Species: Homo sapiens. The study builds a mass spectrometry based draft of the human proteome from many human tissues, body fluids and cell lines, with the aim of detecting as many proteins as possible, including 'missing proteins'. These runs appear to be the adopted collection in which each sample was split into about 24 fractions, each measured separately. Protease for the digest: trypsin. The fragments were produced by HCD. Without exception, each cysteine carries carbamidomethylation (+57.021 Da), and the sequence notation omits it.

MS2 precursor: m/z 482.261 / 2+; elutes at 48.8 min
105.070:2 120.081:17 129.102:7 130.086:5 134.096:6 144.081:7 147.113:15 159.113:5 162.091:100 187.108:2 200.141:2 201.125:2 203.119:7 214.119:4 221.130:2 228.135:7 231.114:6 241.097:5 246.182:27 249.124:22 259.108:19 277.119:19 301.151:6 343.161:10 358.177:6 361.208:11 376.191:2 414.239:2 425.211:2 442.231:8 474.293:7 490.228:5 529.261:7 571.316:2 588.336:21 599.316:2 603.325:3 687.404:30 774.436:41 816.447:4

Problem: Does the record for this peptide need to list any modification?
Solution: Yep: acetylation on the N-terminus.

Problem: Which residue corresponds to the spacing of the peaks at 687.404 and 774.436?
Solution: Difference 87.032, in line with serine (S) (residue mass 87.032).

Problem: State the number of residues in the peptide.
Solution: 8 residues long.

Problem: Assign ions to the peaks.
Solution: 147.113 [y1 +K], 246.182 [y2 +V], 361.208 [y3 +D], 474.293 [y4 +L], 588.336 [y5 +N], 687.404 [y6 +V], 774.436 [y7 +S], 277.119 [b2 +[Acetyl]-FS], 376.191 [b3 +V], 490.228 [b4 +N], 129.102 [y1-H2O], 130.086 [y1-NH3], 259.108 [b2-H2O], 358.177 [b3-H2O], 162.091 [a1], 249.124 [a2], 159.113 [int(SV-CO)], 187.108 [int(SV)], 200.141 [int(NL-CO)], 214.119 [int(VN)], 228.135 [int(NL)], 301.151 [int(SVN)], 343.161 [int(NLD)], 414.239 [int(SVNL)], 442.231 [int(VNLD)], 120.081 [F immonium]

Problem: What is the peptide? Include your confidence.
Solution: [Acetyl]-FSVNLDVK
Confidence: near certain
Close rivals: none found